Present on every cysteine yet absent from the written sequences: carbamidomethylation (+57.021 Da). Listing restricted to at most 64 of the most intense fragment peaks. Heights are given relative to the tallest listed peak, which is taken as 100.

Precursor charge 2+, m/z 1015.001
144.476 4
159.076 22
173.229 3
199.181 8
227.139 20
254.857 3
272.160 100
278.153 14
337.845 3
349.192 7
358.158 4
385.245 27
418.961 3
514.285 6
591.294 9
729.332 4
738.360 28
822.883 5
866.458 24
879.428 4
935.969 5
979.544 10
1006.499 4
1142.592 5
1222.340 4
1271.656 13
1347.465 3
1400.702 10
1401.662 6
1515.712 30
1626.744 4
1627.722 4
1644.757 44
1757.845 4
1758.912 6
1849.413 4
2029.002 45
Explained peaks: 278.153 y2, 349.192 y3, 591.294 y5, 738.360 y6, 866.458 y7, 979.544 y8, 1142.592 y9, 1271.656 y10, 1400.702 y11, 1515.712 y12, 1644.757 y13, 822.883 y13^2, 1757.845 y14, 879.428 y14^2, 935.969 y15^2, 159.076 b2, 272.160 b3, 385.245 b4, 514.285 b5, 1626.744 y13-18, 1627.722 y13-17, 1006.499 prec-17^2, 2029.002 prec, 358.158 internal-IED
Peptide call: SALIEDEEYLKFNQAMK, very high, 99%
Modifications: none
Chemical formula: C90H141N21O30S
Theoretical neutral mass: 2027.9874 Da
Explained intensity: 86%
Bonds covered: 13 of 16
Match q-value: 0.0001
Source protein: Uncharacterized protein (NVIE_005330, A0A060HDC1)
Taxon: Nitrososphaera viennensis
Precursor neutral mass: 2027.987 Da

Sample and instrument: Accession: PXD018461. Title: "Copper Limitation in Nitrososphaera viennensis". The sample comes from Nitrososphaera viennensis EN76. Recorded for this sample: strain: EN76; material: cells; treatment: copper limitation (TETA chelator); time: 13 days; extract: TRIzol protein extract. Protease: trypsin. MS instrument: Q Exactive Plus. These are deconvoluted peaks, so an ion of higher charge, the precursor included, can appear at its 1+ m/z.